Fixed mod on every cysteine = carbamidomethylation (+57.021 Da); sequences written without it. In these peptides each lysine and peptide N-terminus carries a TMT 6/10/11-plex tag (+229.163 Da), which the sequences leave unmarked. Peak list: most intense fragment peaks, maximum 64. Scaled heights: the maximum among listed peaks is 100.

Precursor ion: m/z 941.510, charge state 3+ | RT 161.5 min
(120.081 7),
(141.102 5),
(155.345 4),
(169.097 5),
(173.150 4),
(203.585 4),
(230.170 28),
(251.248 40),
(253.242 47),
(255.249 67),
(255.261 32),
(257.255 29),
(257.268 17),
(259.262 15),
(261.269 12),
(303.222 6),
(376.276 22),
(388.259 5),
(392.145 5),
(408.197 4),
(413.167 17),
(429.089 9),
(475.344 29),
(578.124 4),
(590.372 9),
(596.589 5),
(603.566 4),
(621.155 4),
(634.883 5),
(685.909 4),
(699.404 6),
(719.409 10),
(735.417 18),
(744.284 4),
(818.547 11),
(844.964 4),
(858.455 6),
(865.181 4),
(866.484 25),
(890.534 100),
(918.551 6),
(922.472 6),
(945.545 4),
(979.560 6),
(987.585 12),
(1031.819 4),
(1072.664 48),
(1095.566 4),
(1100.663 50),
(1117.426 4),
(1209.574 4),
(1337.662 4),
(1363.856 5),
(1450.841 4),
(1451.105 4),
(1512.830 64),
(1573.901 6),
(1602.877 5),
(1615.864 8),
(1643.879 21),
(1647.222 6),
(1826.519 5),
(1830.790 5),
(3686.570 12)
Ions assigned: 376.276 = y1 +K; 475.344 = y2 +V; 590.372 = y3 +D; 719.409 = y4 +E; 866.484 = y5 +F; 979.560 = y6 +I; 388.259 = b3^2+ +TSK; 890.534 = b4 +D; 987.585 = b5 +P; 1100.663 = b6 +L; 634.883 = b8^2+ +PA; 699.404 = b9^2+ +E; 1512.830 = b10 +D; 1643.879 = b11 +M; 922.472 = b13^2+ +AE; 303.222 = a1; 141.102 = int(PA-CO); 169.097 = int(PA); 392.145 = int(FED); 413.167 = int(PAED); 120.081 = imm. F; 230.170 = whole tag
Rank 1: TSKDPLPAEDMAEIFEDVK [99%]
Monoisotopic mass: 2821.5028 Da; Bonds covered: 14 of 18; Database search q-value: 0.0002; Protein match: Alanine--glyoxylate aminotransferase 2, mitochondrial (A0A3Q2D6X2); Protein positions: 452-470; Observed mass: 2821.508 Da

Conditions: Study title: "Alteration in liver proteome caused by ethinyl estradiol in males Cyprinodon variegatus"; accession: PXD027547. In terms of species, the sample is from Cyprinodon variegatus. Sample conditions: run type: fraction series; material: liver; sex: male; TMT mix: 5 ethinyl estradiol 100 ng/L pools and 5 solvent control (DMSO) pools; time: 7 days exposure. The protease here was trypsin. MS/MS acquired on LTQ Orbitrap Elite.